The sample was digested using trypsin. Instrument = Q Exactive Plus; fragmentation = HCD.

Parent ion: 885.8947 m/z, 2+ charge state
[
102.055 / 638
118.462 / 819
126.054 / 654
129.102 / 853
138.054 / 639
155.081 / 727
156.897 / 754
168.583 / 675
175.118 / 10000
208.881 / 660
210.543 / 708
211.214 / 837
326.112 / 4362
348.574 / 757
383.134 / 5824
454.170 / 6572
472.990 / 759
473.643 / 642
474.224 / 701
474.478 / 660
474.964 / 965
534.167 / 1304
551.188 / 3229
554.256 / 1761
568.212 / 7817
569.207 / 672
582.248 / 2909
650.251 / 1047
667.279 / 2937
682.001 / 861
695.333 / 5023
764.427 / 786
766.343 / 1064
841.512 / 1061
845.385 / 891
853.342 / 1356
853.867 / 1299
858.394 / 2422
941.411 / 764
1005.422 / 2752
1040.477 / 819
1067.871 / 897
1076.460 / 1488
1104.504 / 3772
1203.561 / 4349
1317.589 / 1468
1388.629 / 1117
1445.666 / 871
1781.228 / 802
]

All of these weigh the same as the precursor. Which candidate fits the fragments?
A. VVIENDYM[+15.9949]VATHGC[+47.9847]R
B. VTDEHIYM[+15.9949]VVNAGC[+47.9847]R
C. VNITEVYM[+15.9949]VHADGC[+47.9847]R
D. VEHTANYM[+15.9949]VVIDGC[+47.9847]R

Choice B (VTDEHIYM[+15.9949]VVNAGC[+47.9847]R). The b and y ion matches total 5 for A, 17 for B, 6 for C and 5 for D.

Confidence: 90%
Ion assignments: 175.118 is y1 | 568.212 is y5 | 454.170 is y4 | 383.134 is y3 | 695.333 is b6 | 326.112 is y2 | 1203.561 is b10 | 1104.504 is b9 | 551.188 is y5-NH3 | 667.279 is y6 | 582.248 is b5 | 1005.422 is b8 | 858.394 is b7 | 554.256 is a5 | 1076.460 is y9 | 1317.589 is b11 | 1388.629 is b12 | 766.343 is y7 | 650.251 is y6-NH3 | 1445.666 is b13 | 102.055 is imm E